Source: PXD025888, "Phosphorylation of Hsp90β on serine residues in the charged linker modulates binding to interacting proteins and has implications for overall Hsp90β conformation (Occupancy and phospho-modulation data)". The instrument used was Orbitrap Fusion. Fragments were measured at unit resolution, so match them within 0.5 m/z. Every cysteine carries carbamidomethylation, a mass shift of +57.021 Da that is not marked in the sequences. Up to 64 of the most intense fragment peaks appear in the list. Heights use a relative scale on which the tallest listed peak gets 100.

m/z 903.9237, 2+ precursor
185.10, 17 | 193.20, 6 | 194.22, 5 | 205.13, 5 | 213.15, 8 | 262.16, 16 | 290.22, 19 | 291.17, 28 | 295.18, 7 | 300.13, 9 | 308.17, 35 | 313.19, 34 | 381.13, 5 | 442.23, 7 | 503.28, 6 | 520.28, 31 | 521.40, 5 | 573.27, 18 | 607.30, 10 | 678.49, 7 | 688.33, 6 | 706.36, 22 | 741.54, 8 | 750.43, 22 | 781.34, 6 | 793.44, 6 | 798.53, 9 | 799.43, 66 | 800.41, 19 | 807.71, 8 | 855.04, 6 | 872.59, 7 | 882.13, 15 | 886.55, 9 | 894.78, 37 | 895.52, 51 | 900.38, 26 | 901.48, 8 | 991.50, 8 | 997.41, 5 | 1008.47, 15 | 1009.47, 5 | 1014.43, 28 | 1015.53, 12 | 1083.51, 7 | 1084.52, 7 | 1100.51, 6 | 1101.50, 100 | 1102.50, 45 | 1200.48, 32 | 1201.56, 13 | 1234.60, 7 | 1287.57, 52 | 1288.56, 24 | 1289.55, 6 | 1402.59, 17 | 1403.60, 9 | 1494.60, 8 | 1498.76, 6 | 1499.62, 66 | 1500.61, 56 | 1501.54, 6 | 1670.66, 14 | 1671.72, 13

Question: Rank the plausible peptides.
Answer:
- K[Label:13C(6)15N(2)]GNPDSVSNTPEMEQR[Label:13C(6)15N(4)], probability 99%

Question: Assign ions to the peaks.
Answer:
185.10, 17 y1 | 193.20, 6 unassigned | 194.22, 5 unassigned | 205.13, 5 unassigned | 213.15, 8 unassigned | 262.16, 16 unassigned | 290.22, 19 b3-H2O | 291.17, 28 b3-NH3 | 295.18, 7 y2-H2O | 300.13, 9 unassigned | 308.17, 35 b3 | 313.19, 34 y2 | 381.13, 5 unassigned | 442.23, 7 y3 | 503.28, 6 b5-NH3 | 520.28, 31 b5 | 521.40, 5 b5 13C | 573.27, 18 y4 | 607.30, 10 b6 | 678.49, 7 a7 | 688.33, 6 b7-H2O | 706.36, 22 b7 | 741.54, 8 unassigned | 750.43, 22 y13^2+ | 781.34, 6 y6-H2O | 793.44, 6 b8 | 798.53, 9 y14-H2O^2+ | 799.43, 66 y6 | 800.41, 19 y6 13C | 807.71, 8 y14^2+ | 855.04, 6 unassigned | 872.59, 7 unassigned | 882.13, 15 unassigned | 886.55, 9 unassigned | 894.78, 37 precursor-H2O^2+ | 895.52, 51 unassigned | 900.38, 26 y7 | 901.48, 8 y7 13C | 991.50, 8 b10-NH3 | 997.41, 5 y8-NH3 | 1008.47, 15 b10 | 1009.47, 5 b10 13C | 1014.43, 28 y8 | 1015.53, 12 y8 13C | 1083.51, 7 y9-H2O | 1084.52, 7 y9-NH3 | 1100.51, 6 unassigned | 1101.50, 100 y9 | 1102.50, 45 y9 13C | 1200.48, 32 y10 | 1201.56, 13 y10 13C | 1234.60, 7 b12 | 1287.57, 52 y11 | 1288.56, 24 y11 13C | 1289.55, 6 unassigned | 1402.59, 17 y12 | 1403.60, 9 y12 13C | 1494.60, 8 b14 | 1498.76, 6 unassigned | 1499.62, 66 y13 | 1500.61, 56 y13 13C | 1501.54, 6 unassigned | 1670.66, 14 y15 | 1671.72, 13 y15 13C

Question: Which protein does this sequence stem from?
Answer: Nuclear valosin-containing protein-like (NVL, O15381), residues 129 to 144.

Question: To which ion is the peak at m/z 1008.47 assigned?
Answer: The peak at m/z 1008.47 is assigned to b10, which represents the first 10 residues (KGNPDSVSNT), charge 1+.